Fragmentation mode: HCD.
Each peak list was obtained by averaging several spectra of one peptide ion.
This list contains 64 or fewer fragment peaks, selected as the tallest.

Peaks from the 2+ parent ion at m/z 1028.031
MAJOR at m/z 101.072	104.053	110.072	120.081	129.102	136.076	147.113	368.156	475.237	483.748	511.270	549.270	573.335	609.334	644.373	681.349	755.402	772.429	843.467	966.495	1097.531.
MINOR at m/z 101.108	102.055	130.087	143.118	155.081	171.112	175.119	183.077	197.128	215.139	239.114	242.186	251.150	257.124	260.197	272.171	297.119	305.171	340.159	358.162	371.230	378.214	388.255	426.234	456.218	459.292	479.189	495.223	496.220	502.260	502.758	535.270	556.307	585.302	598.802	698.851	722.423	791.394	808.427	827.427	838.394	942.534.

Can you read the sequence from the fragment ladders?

The precursor has m/z 1028.031 and charge 2+, which gives a neutral mass of 2054.047 Da.

y ladder, read from the C-terminal end, beginning with water plus a proton (19.018):
y1 147.113: +128.095 = K
y2 260.197: +113.084 = L/I
y3 388.255: +128.058 = Q
y4 459.292: +71.037 = A
y5 573.335: +114.043 = N
y6 644.373: +71.038 = A
y7 772.429: +128.056 = Q
y8 843.467: +71.038 = A
y9 942.534: +99.067 = V
Spacing between the final y ion and MH+: 1112.52 = residues not identified by this step

From the N-terminus, the b series, with one proton (1.007) as its origin:
b2 242.186: +241.179 = a gap (could be K + L/I, in either order)
b3 371.230: +129.044 = E
b5 609.334: +238.104 = a gap (could be H + T, in either order)
b6 722.423: +113.089 = L/I
b8 966.495: +244.072 = a gap (could be D + E, or M(+15.99) + P, in either order)

Joining the ladders at b 966.495 and y 942.534: 147.03 = M(+15.99)

From these steps alone: [241.179 Da]E[238.104 Da]L[244.072 Da]M[Oxidation]VAQANAQLK. Mass does not tell L from I, so L stands for either.

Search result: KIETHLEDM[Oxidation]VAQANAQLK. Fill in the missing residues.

241.179 Da is KI, whose residues add up to 241.179.
238.104 Da is TH, whose residues add up to 238.107.
244.072 Da is ED, whose residues add up to 244.070.
Whole peptide: calculated 2054.047 Da, measured 2054.047.

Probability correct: 99%
Assignments: [(101.072, "immonium Q"), (101.108, "a1"), (102.055, "immonium E"), (104.053, "immonium M"), (110.072, "immonium H"), (129.102, "y1-H2O"), (130.087, "y1-NH3"), (143.118, "internal VA-CO"), (147.113, "y1"), (171.112, "internal VA"), (239.114, "internal TH"), (242.186, "b2"), (251.150, "internal HL"), (257.124, "internal ANA"), (260.197, "y2"), (358.162, "internal LED"), (368.156, "internal ETH"), (371.230, "b3"), (388.255, "y3"), (459.292, "y4"), (495.223, "internal HLED"), (556.307, "y5-NH3"), (573.335, "y5"), (609.334, "b5"), (644.373, "y6"), (722.423, "b6"), (755.402, "y7-NH3"), (772.429, "y7"), (843.467, "y8"), (942.534, "y9"), (966.495, "b8")]